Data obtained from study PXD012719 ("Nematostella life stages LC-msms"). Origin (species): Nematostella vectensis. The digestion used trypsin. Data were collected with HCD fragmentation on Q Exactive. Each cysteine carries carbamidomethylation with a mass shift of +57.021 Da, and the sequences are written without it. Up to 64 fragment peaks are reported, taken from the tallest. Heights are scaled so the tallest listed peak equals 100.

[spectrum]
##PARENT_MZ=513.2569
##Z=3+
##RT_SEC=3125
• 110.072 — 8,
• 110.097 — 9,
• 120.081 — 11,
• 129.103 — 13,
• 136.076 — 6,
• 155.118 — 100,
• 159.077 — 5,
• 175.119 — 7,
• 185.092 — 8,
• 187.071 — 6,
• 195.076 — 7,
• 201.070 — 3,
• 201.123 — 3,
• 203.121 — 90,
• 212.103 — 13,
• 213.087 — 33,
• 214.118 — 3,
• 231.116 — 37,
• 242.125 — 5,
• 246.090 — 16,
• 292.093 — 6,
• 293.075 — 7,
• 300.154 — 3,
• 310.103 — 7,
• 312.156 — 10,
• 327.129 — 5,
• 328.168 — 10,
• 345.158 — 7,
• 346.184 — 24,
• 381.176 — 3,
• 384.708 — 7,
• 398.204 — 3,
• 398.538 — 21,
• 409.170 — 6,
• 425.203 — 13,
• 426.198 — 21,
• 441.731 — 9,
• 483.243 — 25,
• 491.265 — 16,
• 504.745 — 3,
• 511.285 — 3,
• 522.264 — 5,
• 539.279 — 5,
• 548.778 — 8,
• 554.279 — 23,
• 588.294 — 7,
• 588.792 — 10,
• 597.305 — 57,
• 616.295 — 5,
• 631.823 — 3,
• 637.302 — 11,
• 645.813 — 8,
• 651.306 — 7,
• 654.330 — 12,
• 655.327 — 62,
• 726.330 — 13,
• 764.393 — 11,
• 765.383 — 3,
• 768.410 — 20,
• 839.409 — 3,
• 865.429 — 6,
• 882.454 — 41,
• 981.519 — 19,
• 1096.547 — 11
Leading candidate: VMNPDVNITAHGNR (very high, 99%)
Modified residues: none; Molecular formula: C63H104N22O21S; Theoretical neutral mass: 1536.7467 Da; Mass error: +1.4 ppm; Bond coverage: 11 of 13; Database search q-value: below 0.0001; From protein: E1 ubiquitin-activating enzyme (NEMVEDRAFT_v1g129964, A7SSG6); Position in protein: 488-501; Species: Nematostella vectensis; Observed mass: 1536.749 Da
Explained peaks: [(110.072, "H immonium"), (175.119, "y1"), (185.092, "internal PD-CO"), (203.121, "a2"), (212.103, "internal NP"), (213.087, "internal PD"), (214.118, "internal VN"), (231.116, "b2"), (242.125, "y4++"), (246.090, "internal MN"), (312.156, "internal PDV"), (327.129, "internal NPD"), (328.168, "y6++"), (345.158, "b3"), (346.184, "y3"), (384.708, "y7++"), (398.538, "y11+++"), (426.198, "internal NPDV"), (441.731, "y8++"), (483.243, "y4"), (491.265, "y9++"), (539.279, "internal PDVNI"), (548.778, "y10++"), (554.279, "y5"), (588.294, "y11-H2O++"), (588.792, "y11-NH3++"), (597.305, "y11++"), (616.295, "b12-H2O++"), (645.813, "y12-NH3++"), (654.330, "y12++"), (655.327, "y6"), (768.410, "y7"), (865.429, "b8-H2O"), (882.454, "y8"), (981.519, "y9"), (1096.547, "y10")]